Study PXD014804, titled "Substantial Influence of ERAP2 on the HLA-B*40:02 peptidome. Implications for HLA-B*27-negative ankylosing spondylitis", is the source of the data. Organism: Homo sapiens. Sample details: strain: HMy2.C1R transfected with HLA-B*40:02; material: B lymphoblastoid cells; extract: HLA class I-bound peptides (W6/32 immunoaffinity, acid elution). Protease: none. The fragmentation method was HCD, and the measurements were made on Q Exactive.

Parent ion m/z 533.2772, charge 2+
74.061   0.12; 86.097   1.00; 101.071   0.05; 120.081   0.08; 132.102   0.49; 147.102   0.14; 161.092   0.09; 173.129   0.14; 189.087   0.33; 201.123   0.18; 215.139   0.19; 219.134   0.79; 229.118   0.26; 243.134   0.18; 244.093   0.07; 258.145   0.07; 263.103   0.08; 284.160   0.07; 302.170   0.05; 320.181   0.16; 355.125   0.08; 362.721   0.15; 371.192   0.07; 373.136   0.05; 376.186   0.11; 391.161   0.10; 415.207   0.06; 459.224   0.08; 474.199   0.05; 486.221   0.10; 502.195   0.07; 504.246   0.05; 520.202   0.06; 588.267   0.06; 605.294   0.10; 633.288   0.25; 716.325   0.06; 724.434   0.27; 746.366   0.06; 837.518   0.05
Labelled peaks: imm. T (74.06); imm. L/I (86.10); imm. Q (101.07); imm. F (120.08); y1 (132.10); internal TS-28 (161.09); internal TS (189.09); y2-18 (201.12); a2 (215.14); y2 (219.13); b2 (243.13); internal QD (244.09); internal DF (263.10); y3-18 (302.17); y3 (320.18); internal EQD-18 (355.13); b3 (371.19); internal EQD (373.14); internal DFI (376.19); internal QDF (391.16); b4 (486.22); internal QDFI (504.25); internal EQDF (520.20); a5 (605.29); b5 (633.29); b6 (746.37)
Proposed sequence: IEQDFITSL - high
Chemical formula: C48H76N10O17; Theoretical neutral mass: 1064.5390 Da; Intensity explained: 76%; Backbone bonds with an ion: 7 of 8; Organism: Homo sapiens; Measured neutral mass: 1064.540 Da; Order taken from the database: I1-E2